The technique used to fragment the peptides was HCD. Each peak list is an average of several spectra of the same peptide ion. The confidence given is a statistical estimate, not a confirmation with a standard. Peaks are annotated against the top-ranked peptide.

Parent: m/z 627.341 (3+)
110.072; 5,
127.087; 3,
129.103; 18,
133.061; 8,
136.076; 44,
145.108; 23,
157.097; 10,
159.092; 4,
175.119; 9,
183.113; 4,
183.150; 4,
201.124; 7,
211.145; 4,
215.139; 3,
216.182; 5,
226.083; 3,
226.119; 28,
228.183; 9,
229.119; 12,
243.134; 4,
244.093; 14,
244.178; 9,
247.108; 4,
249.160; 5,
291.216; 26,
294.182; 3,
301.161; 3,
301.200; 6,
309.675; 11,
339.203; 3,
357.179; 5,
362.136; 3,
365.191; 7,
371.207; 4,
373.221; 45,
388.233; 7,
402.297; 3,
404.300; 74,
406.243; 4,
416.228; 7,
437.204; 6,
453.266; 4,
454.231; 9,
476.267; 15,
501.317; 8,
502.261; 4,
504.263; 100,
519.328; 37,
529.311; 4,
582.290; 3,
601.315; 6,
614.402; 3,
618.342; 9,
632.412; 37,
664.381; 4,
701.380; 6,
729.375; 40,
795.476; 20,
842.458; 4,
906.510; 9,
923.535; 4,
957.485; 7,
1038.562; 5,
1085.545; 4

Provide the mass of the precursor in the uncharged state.
First m/z − 1.00728, then × 3: 1879.001 Da.

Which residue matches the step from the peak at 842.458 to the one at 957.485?
Gap: 115.027 | Match: aspartate (D) | Residue mass: 115.027

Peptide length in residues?
It has 13 residues.

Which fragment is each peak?
404.300 y2+ +K[iTRAQ4plex]L; 519.328 y3+ +D; 632.412 y4+ +L; 795.476 y5+ +Y; 923.535 y6+ +Q; 1038.562 y7+ +D; 244.178 b1+ +[iTRAQ4plex]-V; 373.221 b2+ +E; 504.263 b3+ +M; 601.315 b4+ +P; 729.375 b5+ +Q; 842.458 b6+ +L; 957.485 b7+ +D; 1085.545 b8+ +Q; 501.317 y3-H2O+; 614.402 y4-H2O+; 906.510 y6-NH3+; 453.266 y6-H2O++; 216.182 a1+; 476.267 a3+; 701.380 a5+; 201.124 internal LD-CO; 226.119 internal PQ; 229.119 internal LD; 244.093 internal DQ; 339.203 internal PQL; 357.179 internal QLD; 388.233 internal DK[iTRAQ4plex]; 454.231 internal PQLD; 582.290 internal PQLDQ; 664.381 internal YLDK[iTRAQ4plex]; 136.076 Imm-Y; 145.108 intact tag

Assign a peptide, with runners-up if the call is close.
  [iTRAQ4plex]-VEMPQLDQYLDK[iTRAQ4plex]L [confident]

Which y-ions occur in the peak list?
y2, y3, y4, y5, y6 and y7.

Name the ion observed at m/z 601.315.
The peak at m/z 601.315 is b4+: the first 4 residues (VEMP), charge 1+.

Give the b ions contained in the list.
b1, b2, b3, b4, b5, b6, b7 and b8.